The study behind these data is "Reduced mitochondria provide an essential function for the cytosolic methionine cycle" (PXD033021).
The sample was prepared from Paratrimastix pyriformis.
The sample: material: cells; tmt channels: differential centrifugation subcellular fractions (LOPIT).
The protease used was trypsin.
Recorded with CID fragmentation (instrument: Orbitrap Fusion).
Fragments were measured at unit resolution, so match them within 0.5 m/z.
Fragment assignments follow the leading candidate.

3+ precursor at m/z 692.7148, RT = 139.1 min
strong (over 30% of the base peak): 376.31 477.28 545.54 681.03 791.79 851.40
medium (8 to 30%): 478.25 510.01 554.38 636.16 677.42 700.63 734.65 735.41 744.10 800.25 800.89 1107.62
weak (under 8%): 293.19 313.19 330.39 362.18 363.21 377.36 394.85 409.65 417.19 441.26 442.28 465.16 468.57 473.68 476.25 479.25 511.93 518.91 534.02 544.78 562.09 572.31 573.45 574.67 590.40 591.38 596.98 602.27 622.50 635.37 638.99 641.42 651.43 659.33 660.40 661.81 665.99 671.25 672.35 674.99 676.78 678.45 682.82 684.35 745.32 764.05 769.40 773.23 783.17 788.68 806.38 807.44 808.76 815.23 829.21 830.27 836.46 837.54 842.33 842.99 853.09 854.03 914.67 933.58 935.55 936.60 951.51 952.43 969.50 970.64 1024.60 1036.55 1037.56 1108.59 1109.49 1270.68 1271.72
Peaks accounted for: 376.31 (y1), 477.28 (y2), 590.40 (y3), 677.42 (y4), 806.38 (y5), 969.50 (y6), 602.27 (b4), 836.46 (b6), 935.55 (b7), 1036.55 (b8), 518.91 (b8^2), 1107.62 (b9), 554.38 (b9^2), 1270.68 (b10), 636.16 (b10^2), 700.63 (b11^2), 744.10 (b12^2), 800.89 (b13^2), 851.40 (b14^2), 572.31 (y3-H2O), 951.51 (y6-H2O), 510.01 (b8-H2O^2), 545.54 (b9-H2O^2), 791.79 (b13-H2O^2), 377.36 (y1 isotope), 478.25 (y2 isotope), 573.45 (y3-H2O isotope), 591.38 (y3 isotope), 678.45 (y4 isotope), 837.54 (b6 isotope), 936.60 (b7 isotope), 952.43 (y6-H2O isotope), 970.64 (y6 isotope), 1037.56 (b8 isotope), 1108.59 (b9 isotope), 1271.72 (b10 isotope)
Peptide: [TMT6plex]-GSVESFVTAYESLTK[TMT6plex]
Probability correct: 99%
Monoisotopic mass: 2075.1192 Da | Matched intensity: 73% | Protein: Dynein-1-alpha heavy chain (PAPYR_6141, A0ABQ8UIC2) | Protein positions: 114-128 | Species: Paratrimastix pyriformis